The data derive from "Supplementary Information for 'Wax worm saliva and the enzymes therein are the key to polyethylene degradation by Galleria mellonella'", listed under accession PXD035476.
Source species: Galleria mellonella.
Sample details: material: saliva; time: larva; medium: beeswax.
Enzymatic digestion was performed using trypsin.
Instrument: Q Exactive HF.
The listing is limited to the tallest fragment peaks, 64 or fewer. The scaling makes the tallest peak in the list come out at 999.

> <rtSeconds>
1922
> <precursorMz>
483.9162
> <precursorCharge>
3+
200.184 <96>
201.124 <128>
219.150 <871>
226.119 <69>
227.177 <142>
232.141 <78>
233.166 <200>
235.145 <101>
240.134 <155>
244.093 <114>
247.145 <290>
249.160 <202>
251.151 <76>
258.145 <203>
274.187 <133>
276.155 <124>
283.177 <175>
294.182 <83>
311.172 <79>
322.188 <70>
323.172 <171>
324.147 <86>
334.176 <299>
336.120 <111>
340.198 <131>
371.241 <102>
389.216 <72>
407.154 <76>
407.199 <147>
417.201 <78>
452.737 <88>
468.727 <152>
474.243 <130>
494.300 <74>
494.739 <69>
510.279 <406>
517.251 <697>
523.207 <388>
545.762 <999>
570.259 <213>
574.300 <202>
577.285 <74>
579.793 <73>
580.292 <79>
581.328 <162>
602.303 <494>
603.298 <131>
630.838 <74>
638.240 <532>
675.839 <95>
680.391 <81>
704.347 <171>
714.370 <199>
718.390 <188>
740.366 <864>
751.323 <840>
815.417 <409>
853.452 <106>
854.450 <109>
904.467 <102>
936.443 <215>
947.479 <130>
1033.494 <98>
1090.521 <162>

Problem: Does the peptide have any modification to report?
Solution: Yes (carbamidomethylation on K6 and carbamidomethylation on C9).

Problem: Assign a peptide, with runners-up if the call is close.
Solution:
1. VFLGPK[Carbamidomethyl]LDC[Carbamidomethyl]MGR, 90%

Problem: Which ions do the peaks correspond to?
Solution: a2 at 219.150, y2 at 232.141, b2 at 247.145, internal PK[Carbamidomethyl] at 283.177, internal GPK[Carbamidomethyl] at 340.198, y7^2 at 468.727, y8^2 at 517.251, y4 at 523.207, y9^2 at 545.762, y10^2 at 602.303, y5 at 638.240, y11^2 at 675.839, y6 at 751.323, y7 at 936.443, y8 at 1033.494, y9 at 1090.521

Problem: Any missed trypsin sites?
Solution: The peptide contains none.

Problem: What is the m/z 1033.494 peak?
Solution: Ion y8 is the peak at m/z 1033.494: the last 8 residues (PKLDCMGR), charge 1+.

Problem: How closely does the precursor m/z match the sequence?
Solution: The calculated m/z comes out at 483.9162, for an error of 0.0 ppm.